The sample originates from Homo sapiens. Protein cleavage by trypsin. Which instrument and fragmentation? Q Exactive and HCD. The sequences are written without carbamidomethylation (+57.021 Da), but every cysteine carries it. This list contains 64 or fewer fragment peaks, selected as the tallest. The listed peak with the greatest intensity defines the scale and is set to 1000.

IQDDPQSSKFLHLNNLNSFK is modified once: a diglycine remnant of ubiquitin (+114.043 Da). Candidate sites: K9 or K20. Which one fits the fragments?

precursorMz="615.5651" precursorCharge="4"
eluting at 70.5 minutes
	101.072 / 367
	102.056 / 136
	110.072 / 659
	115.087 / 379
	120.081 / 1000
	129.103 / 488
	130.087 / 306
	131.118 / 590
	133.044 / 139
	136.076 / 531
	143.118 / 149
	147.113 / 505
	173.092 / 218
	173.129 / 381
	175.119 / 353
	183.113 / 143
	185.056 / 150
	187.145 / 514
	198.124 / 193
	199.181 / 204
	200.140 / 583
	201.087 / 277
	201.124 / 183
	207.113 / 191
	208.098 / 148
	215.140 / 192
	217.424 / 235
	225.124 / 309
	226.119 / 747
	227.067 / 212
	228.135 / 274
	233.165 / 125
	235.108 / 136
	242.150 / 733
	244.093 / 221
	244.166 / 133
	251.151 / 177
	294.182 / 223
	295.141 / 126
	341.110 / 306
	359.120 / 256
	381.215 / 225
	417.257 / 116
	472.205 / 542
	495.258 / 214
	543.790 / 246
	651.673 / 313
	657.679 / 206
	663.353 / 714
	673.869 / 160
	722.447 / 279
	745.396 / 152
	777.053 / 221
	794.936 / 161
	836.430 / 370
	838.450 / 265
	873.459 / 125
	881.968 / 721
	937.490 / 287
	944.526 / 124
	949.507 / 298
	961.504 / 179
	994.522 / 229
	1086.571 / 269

For y(1) at 147.113, y(8) at 949.507 and y(9) at 1086.571, K9 gives a match and placement on K20 gives none. IQDDPQSSK[+114.0429]FLHLNNLNSFK, modified at K9.

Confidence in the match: 99%
Peak assignments: 120.081 [imm. F], 226.119 [int. PQ], 242.150 [b(2)], 881.968 [y(14)++], 663.353 [y(16)+++], 110.072 [imm. H], 200.140 [int. LN-CO], 472.205 [b(4)], 147.113 [y(1)], 129.103 [y(1)-H2O], 836.430 [y(7)], 101.072 [imm. Q], 225.124 [b(2)-NH3], 130.087 [y(1)-NH3], 949.507 [y(8)], 937.490 [y(15)-NH3++], 228.135 [int. LN], 1086.571 [y(9)], 838.450 [y(13)++], 359.120 [int. QDD], 543.790 [y(9)++], 994.522 [y(16)++], 381.215 [y(3)], 294.182 [y(2)], 244.093 [int. QD], 495.258 [y(4)], 198.124 [int. PQ-CO], 207.113 [int. SF-CO], 251.151 [int. LH], 794.936 [y(12)++], 673.869 [y(11)++], 235.108 [int. SF], 873.459 [y(14)-NH3++]